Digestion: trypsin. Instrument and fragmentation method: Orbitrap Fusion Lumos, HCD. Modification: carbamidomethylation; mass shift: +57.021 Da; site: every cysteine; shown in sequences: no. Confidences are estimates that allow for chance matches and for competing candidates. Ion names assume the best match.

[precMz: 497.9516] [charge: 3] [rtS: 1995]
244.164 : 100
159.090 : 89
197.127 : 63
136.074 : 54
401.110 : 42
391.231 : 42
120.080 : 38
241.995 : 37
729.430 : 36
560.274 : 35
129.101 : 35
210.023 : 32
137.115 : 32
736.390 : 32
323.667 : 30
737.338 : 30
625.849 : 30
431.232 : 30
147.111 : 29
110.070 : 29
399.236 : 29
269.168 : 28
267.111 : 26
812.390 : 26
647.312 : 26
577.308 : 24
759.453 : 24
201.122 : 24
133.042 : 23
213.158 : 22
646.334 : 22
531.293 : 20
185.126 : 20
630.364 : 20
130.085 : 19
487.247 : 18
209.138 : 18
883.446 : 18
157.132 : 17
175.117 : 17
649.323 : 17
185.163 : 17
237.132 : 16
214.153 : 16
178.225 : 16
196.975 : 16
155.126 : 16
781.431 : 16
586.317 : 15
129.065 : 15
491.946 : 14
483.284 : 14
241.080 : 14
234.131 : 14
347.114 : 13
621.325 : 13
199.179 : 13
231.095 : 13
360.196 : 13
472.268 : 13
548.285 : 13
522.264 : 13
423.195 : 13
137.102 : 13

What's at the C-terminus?
K = lysine.

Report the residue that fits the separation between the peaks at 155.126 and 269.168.
The spacing of 114.042 matches asparagine (N), whose residue mass is 114.043.

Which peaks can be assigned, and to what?
immonium Y 136.07 | y6+ 729.43 | y1-H2O+ 137.12 | b6-H2O++ 323.67 | y11++ 625.85 | immonium H 110.07 | y2+ 269.17 | b6-NH3+ 647.31 | b6-H2O+ 646.33 | y4+ 531.29 | y5+ 630.36 | a2+ 214.15 | y1+ 155.13 | precursor-H2O+++ 491.95 | y8++ 483.28 | b9-H2O++ 472.27 | int(GVEH) 423.20

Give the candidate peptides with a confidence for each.
QIGVEHVVVYVNK(+8), probability 0.99

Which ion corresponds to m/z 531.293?
m/z: 531.293 | Ion: y4+ | Description: the last 4 residues (YVNK), charge 1+

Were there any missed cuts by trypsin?
Zero.